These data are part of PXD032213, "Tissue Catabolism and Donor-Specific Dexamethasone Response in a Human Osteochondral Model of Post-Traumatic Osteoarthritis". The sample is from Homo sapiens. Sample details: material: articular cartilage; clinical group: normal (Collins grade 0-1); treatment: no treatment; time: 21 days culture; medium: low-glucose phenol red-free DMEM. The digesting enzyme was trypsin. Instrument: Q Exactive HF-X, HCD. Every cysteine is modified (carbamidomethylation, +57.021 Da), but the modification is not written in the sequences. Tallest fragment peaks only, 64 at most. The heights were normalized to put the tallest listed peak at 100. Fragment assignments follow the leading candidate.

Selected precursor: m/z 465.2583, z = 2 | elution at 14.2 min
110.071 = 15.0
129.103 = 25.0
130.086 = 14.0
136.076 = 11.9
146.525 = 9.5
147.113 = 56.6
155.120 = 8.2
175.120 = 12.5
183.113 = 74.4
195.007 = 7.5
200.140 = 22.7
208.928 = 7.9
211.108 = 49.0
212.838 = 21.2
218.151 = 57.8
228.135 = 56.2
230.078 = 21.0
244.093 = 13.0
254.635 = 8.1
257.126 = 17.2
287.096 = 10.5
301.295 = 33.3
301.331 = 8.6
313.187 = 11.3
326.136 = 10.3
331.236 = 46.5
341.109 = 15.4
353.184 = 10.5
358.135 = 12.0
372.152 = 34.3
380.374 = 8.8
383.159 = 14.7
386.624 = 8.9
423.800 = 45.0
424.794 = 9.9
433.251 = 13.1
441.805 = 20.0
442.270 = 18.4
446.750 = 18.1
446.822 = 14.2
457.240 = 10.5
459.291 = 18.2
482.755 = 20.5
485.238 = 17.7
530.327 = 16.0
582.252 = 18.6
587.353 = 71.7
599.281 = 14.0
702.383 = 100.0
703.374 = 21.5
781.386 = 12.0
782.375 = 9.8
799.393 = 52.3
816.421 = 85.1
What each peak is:
y1+: 147.113
y2+: 218.151
y3+: 331.236
y4+: 459.291
y5+: 530.327
y6+: 587.353
y7+: 702.383
y8+: 816.421
b2+: 228.135
b6+: 599.281
y1-H2O+: 129.103
y1-NH3+: 130.086
y4-NH3+: 442.270
y8-NH3+: 799.393
b2-NH3+: 211.108
b3-NH3+: 326.136
b4-NH3+: 383.159
b6-NH3+: 582.252
a2+: 200.140
int ND: 230.078
int DGA: 244.093
int GAQ: 257.126
int AQI: 313.187
int NDGA: 358.135
int DGAQ: 372.152
Sequence: LNDGAQIAK
Confidence: 0.99
Modifications: none | Elemental formula: C39H68N12O14 | Theoretical neutral mass: 928.4978 Da | Precursor error: +4.6 ppm | Cleavages seen: 8 of 8 | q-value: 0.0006 | Measured neutral mass: 928.502 Da